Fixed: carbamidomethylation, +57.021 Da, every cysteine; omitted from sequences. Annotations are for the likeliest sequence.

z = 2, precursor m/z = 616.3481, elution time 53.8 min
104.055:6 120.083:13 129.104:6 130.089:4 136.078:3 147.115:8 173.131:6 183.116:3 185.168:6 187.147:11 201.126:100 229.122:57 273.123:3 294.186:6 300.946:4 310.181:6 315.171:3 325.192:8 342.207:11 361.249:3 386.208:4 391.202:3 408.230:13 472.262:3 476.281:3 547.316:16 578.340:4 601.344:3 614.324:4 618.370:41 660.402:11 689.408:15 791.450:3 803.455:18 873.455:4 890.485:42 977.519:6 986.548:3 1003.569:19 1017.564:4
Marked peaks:
Imm-F: 120.08
y1-H2O: 129.10
y1-NH3: 130.09
y1: 147.12
a2: 201.13
b2: 229.12
internal-SNA: 273.12
y2: 294.19
internal-LSN: 315.17
internal-PIN: 325.19
b3: 342.21
internal-LSNA: 386.21
y3-NH3: 391.20
y3: 408.23
internal-PINF: 472.26
y5-NH3: 601.34
b6: 614.32
y5: 618.37
y6: 689.41
y7: 803.46
y8-NH3: 873.46
y8: 890.49
y9-NH3: 986.55
y9: 1003.57
Rank 1: DILSNAPINFK
P(correct): 0.99
Runners-up: none in contention
Mods: none
Formula: C56H90N14O17
Calculated mass: 1230.6608 Da
Mass error: +16.9 ppm
Share of listed intensity explained: 80%
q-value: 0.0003
Taxon: Brochothrix thermosphacta

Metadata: Experimental condition: material: bacterial cells; medium: meat simulation medium; time: exponential growth phase. Cleavage enzyme: trypsin. Instrument: Q Exactive HF-X, HCD.